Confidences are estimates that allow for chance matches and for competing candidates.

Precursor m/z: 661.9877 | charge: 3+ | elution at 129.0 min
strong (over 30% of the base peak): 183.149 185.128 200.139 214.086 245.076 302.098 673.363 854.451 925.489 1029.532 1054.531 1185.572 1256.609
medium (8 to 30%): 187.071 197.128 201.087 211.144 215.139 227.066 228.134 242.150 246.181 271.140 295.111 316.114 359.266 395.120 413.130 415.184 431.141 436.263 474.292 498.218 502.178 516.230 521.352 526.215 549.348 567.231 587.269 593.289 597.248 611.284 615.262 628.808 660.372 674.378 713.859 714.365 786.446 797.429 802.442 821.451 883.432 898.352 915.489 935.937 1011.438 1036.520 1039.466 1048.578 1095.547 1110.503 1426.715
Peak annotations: 246.181 [y2] | 359.266 [y3] | 474.292 [y4] | 660.372 [y5] | 797.429 [y6] | 854.451 [y7] | 925.489 [y8] | 1054.531 [y9] | 1185.572 [y10] | 593.289 [y10(2+)] | 1256.609 [y11] | 628.808 [y11(2+)] | 1426.715 [y13] | 713.859 [y13(2+)] | 935.937 [y17(2+)] | 185.128 [b2] | 615.262 [b6] | 1036.520 [y9-H2O] | 597.248 [b6-H2O] | 587.269 [a6] | 187.071 [int. EG] | 201.087 [int. AE] | 227.066 [int. ED-H2O] | 242.150 [int. GIA] | 245.076 [int. ED] | 302.098 [int. DEG] | 316.114 [int. AED] | 415.184 [int. DEGI] | 431.141 [int. EDEG] | 714.365 [y13(2+) M+1]
Candidate peptides:
1) IAEDEGIAMEAGHWDLVK (99%)
Bonds covered: 14 of 17
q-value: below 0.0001
Species: Chlorobaculum tepidum
Stretches of unproven order: E3-E5, V17-K18

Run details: Derived from Chlorobaculum tepidum TLS. Experimental condition: material: whole cell lysate; time: 40 hours post incubation. The digest was prepared with trypsin. Ion dissociation was performed by HCD.